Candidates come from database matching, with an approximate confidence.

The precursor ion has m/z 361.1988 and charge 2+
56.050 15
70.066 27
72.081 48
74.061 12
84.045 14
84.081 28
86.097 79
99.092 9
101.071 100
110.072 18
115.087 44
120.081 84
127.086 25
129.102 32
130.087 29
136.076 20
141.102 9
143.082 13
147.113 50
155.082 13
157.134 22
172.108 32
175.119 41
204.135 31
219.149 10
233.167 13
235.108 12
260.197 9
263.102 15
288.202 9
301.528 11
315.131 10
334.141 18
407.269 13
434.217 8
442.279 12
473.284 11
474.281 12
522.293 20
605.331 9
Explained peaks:
| m/z | ion |
|---|---|
| 101.071 | a2 |
| 120.081 | immonium F |
| 86.097 | immonium L/I |
| 147.113 | y1 |
| 129.102 | y1-H2O |
| 172.108 | a3 |
| 130.087 | y1-NH3 |
| 84.081 | immonium K-NH3 |
| 522.293 | y4 |
| 334.141 | int ADF |
| 263.102 | int DF |
| 407.269 | y3 |
| 235.108 | int DF-CO |
| 315.131 | b4 |
| 260.197 | y2 |
Call: AGADFIK - 98%
Modifications: none
Formula: C33H52N8O10
Calculated mass: 720.3806 Da
Bonds covered: 4 of 6

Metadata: Derived from Streptomyces peucetius subsp. caesius. Proteins were cut into peptides with trypsin. Instrument: Q Exactive HF, HCD.